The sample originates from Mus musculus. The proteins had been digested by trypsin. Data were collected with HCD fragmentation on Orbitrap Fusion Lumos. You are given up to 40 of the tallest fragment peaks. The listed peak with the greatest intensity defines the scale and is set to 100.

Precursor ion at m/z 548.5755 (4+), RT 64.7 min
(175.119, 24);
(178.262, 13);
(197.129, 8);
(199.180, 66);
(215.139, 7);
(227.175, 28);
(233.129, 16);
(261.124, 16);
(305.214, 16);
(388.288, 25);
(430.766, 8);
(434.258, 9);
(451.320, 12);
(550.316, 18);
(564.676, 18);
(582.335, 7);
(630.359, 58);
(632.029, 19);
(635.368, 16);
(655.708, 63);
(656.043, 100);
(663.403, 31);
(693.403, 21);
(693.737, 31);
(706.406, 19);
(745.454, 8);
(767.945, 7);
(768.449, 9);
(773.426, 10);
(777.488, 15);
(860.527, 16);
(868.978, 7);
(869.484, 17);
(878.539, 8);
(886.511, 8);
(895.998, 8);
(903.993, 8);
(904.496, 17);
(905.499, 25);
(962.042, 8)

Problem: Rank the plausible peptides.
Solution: ILASDK[TMTpro]PYILAEELRR [0.99]

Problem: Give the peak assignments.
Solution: 175.12 is y1, 199.18 is a2, 227.18 is b2, 233.13 is PY-CO internal, 261.12 is PY internal, 305.21 is whole tag, 564.68 is y11 3+, 630.36 is y10 2+, 632.03 is y13 3+, 635.37 is SDK[TMTpro] internal, 655.71 is y14 3+, 656.04 is y14 3+ isotope, 693.40 is y15 3+, 693.74 is y15 3+ isotope, 706.41 is ASDK[TMTpro] internal, 745.45 is b11 2+, 773.43 is y6, 869.48 is y7-NH3, 886.51 is y7

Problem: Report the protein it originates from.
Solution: Alpha-actinin-2 (Actn2, Q9JI91), residues 837 to 852.